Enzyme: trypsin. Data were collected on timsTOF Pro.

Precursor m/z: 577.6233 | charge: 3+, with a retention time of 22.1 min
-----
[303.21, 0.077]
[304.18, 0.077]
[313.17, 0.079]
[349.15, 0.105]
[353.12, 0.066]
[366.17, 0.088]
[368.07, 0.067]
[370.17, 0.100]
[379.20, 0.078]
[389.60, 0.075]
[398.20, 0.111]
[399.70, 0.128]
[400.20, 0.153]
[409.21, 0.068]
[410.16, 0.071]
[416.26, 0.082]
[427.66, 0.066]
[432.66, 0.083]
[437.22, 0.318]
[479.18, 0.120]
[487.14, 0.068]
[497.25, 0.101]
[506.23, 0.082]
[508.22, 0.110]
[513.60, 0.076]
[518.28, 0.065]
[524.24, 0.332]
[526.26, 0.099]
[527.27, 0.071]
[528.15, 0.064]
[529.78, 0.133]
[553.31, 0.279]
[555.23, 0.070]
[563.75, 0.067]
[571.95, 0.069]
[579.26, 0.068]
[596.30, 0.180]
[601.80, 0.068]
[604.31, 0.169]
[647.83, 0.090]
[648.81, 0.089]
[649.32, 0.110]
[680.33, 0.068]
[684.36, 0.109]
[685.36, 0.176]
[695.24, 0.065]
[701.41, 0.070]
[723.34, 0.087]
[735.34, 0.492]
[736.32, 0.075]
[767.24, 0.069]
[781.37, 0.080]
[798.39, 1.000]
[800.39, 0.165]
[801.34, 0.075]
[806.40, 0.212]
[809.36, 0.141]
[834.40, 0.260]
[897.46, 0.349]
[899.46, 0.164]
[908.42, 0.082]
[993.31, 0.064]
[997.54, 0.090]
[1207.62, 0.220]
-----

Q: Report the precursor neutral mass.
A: (m/z − 1.00728) × 3 = 1729.848 Da.

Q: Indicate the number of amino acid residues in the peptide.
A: Peptide length = 16 residues.

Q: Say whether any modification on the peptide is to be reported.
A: Nope.

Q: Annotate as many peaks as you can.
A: 349.15 b4-NH3 | 366.17 b4 | 370.17 PNAS internal | 398.20 SPNV internal | 399.70 y6²⁺ | 416.26 y3 | 437.22 b5 | 506.23 b6-H2O | 524.24 b6 | 526.26 y14³⁺ | 553.31 y4 | 571.95 prec-NH3³⁺ | 604.31 y10²⁺ | 647.83 y11²⁺ | 649.32 b13-H2O²⁺ | 684.36 y5 | 735.34 b8 | 781.37 y6-NH3 | 798.39 y6 | 834.40 b9 | 897.46 y7 | 1207.62 y10

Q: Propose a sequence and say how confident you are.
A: PGPNASPNVVNMHLQR
Reliability: near certain, 99%
Alternative assignments: -